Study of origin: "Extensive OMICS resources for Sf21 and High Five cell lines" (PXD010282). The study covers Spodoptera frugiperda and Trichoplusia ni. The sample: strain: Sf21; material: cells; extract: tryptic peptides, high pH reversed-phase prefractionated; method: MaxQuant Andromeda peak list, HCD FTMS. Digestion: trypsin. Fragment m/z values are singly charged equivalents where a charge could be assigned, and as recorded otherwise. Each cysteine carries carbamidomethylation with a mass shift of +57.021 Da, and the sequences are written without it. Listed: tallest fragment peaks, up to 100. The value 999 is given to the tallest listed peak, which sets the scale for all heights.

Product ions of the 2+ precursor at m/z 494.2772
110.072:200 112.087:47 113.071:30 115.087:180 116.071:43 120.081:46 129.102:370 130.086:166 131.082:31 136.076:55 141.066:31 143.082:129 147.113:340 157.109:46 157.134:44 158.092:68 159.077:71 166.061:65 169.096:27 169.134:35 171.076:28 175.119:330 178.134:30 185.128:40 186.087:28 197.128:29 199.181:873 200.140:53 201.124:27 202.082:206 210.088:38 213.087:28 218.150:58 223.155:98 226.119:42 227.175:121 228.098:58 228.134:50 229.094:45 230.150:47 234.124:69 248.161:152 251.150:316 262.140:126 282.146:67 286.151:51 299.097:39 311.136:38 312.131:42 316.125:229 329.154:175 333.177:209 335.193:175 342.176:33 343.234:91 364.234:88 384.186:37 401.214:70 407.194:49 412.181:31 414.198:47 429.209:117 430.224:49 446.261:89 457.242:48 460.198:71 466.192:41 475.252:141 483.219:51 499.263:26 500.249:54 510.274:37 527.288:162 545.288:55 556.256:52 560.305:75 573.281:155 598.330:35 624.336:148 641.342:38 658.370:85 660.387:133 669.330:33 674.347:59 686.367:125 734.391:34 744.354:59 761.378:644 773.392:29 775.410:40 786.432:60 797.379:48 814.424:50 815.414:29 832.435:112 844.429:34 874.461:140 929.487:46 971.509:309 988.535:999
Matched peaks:
y1: 147.113
y2: 262.140
y3: 333.177
y4: 446.261
y5: 560.305
y6: 674.347
y7: 761.378
y8: 874.461
b2: 227.175
y1-H2O: 129.102
y1-NH3: 130.086
y7-NH3: 744.354
a2: 199.181
internal SNN: 316.125
internal NNL: 342.176
internal NLAD: 414.198
internal ISNN: 429.209
Putative peptide: IISNNLADK - 0.99
Molecular formula: C42H74N12O15
Calculated mass: 986.5397 Da
Share of listed intensity explained: 34%
Residues the ladder does not order: none